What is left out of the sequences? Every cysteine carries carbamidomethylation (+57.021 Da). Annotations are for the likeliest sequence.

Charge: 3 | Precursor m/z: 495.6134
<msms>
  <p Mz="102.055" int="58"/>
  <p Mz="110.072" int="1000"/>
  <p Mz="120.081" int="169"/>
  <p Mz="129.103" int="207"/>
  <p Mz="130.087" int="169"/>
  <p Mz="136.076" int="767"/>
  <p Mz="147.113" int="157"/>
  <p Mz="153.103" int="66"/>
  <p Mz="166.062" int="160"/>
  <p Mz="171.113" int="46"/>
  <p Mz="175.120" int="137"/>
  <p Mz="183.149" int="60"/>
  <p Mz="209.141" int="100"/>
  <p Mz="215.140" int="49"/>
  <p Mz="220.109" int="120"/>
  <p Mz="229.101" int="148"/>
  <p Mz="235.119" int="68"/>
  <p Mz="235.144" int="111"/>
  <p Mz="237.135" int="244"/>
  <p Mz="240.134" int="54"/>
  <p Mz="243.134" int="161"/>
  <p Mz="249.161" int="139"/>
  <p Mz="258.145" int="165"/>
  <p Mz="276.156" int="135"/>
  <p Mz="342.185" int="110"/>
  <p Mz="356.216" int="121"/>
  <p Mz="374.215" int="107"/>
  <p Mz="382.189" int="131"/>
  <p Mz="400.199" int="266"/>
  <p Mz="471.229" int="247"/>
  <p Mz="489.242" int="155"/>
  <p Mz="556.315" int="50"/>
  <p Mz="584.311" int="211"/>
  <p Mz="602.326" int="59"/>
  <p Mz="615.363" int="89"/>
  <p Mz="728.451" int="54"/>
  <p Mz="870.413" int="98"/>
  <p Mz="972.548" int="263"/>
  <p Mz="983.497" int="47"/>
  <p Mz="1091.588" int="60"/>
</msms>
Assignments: y1 +K (147.11), y2 +E (276.16), y8 (972.55), b8 (983.50), y1-H2O (129.10), y1-NH3 (130.09), y2-H2O (258.15), y9-H2O (1091.59), a2 (249.16), internal VH-CO (209.14), internal LE-CO (215.14), internal PM (229.10), internal HP (235.12), internal VH (237.14), internal LE (243.13), internal PML (342.19), internal LEL (356.22), internal YVH (400.20), internal PMLE (471.23), internal PMLEL (584.31), immonium E (102.06), immonium H (110.07), immonium Y (136.08)
Proposed sequence: IYVHPMLELIEK [90%]
PTMs: none
Molecular formula: C70H113N15O18S
Backbone bonds with an ion: 4 of 11
Neutral mass: 1483.818 Da
Residues the ladder does not order: I1-H4, P5-E8

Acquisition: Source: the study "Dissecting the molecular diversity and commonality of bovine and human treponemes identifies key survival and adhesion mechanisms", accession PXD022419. Recorded for this sample: material: cell pellet. Proteolysis was carried out with trypsin. Analysis was carried out on Q Exactive.